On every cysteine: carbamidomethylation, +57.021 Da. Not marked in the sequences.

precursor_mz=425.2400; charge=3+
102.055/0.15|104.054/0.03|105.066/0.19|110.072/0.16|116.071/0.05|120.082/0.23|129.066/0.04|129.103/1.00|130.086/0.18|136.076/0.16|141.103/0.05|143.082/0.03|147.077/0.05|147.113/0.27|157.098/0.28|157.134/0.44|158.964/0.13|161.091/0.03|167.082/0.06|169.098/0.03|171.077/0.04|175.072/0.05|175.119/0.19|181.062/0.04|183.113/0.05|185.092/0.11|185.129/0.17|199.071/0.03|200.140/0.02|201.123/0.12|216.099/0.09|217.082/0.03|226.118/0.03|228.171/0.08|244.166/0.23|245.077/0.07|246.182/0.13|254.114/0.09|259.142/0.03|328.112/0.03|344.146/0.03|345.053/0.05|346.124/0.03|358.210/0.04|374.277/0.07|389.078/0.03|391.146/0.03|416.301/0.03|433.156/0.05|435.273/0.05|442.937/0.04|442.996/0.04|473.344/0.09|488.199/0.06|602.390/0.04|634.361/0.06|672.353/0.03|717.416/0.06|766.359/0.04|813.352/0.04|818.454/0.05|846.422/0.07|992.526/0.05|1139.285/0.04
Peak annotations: 147.113 is y_1; 246.182 is y_2; 374.277 is y_3; 473.344 is y_4; 602.390 is y_5; 717.416 is y_6; 818.454 is y_7; 992.526 is y_9; 185.129 is b_2; 129.103 is y_1-H2O; 130.086 is y_1-NH3; 228.171 is y_2-H2O; 157.134 is a_2; 328.112 is int TDE-H2O; 344.146 is int DEV; 346.124 is int TDE; 391.146 is int SSTD; 433.156 is int STDE; 488.199 is int PSSTD; 102.055 is Imm-E
Leading candidate: IAPSSTDEVKVK, 99%
Modified residues: none | Chemical formula: C55H96N14O20 | Calculated mass: 1272.6925 Da | Matched intensity: 48% | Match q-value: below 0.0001 | Neutral mass: 1272.698 Da | Residues the ladder does not order: I1-A2

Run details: The sample: material: cell pellet. The proteins had been digested by trypsin. The mass spectrometer used for acquisition was Q Exactive.